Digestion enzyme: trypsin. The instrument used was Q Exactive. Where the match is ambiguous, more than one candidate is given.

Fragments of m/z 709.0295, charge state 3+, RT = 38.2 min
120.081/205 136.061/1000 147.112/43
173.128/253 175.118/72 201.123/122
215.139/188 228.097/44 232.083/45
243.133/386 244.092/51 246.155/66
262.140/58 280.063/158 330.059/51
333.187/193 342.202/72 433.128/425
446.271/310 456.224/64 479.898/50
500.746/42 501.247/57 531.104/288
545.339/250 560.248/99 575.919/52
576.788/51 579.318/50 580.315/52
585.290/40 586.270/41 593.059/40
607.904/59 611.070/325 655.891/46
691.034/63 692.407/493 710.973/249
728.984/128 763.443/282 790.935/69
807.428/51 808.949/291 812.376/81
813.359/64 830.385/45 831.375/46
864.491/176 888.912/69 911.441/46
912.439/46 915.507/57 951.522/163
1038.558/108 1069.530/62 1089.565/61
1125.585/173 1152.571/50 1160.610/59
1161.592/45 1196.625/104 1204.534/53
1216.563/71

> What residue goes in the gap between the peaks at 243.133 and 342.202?
Subtraction gives 99.069, which matches the residue mass of valine (V) (99.068).

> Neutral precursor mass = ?
Evaluating 3 × (m/z − 1.00728) gives 2124.067 Da.

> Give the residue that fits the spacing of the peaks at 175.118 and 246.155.
The two peaks differ by 71.037; this matches alanine (A), residue mass 71.037.

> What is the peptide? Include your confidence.
1. IEVNESGTVASSSTAFVISAR: 99%

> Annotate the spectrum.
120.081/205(immonium F) 136.061/1000(unassigned) 147.112/43(unassigned)
173.128/253(internal TV-CO) 175.118/72(y1) 201.123/122(internal TV)
215.139/188(a2) 228.097/44(unassigned) 232.083/45(unassigned)
243.133/386(b2) 244.092/51(internal NE) 246.155/66(y2)
262.140/58(unassigned) 280.063/158(unassigned) 330.059/51(unassigned)
333.187/193(y3) 342.202/72(b3) 433.128/425(unassigned)
446.271/310(y4) 456.224/64(unassigned) 479.898/50(unassigned)
500.746/42(unassigned) 501.247/57(unassigned) 531.104/288(unassigned)
545.339/250(y5) 560.248/99(unassigned) 575.919/52(unassigned)
576.788/51(unassigned) 579.318/50(unassigned) 580.315/52(unassigned)
585.290/40(b5) 586.270/41(unassigned) 593.059/40(unassigned)
607.904/59(unassigned) 611.070/325(unassigned) 655.891/46(unassigned)
691.034/63(unassigned) 692.407/493(y6) 710.973/249(unassigned)
728.984/128(unassigned) 763.443/282(y7) 790.935/69(unassigned)
807.428/51(unassigned) 808.949/291(unassigned) 812.376/81(b8-H2O)
813.359/64(b8-NH3) 830.385/45(b8) 831.375/46(unassigned)
864.491/176(y8) 888.912/69(unassigned) 911.441/46(b9-H2O)
912.439/46(b9-H2O iso1) 915.507/57(unassigned) 951.522/163(y9)
1038.558/108(y10) 1069.530/62(unassigned) 1089.565/61(unassigned)
1125.585/173(y11) 1152.571/50(unassigned) 1160.610/59(unassigned)
1161.592/45(unassigned) 1196.625/104(y12) 1204.534/53(unassigned)
1216.563/71(unassigned)

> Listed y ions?
y1, y2, y3, y4, y5, y6, y7, y8, y9, y10, y11 and y12.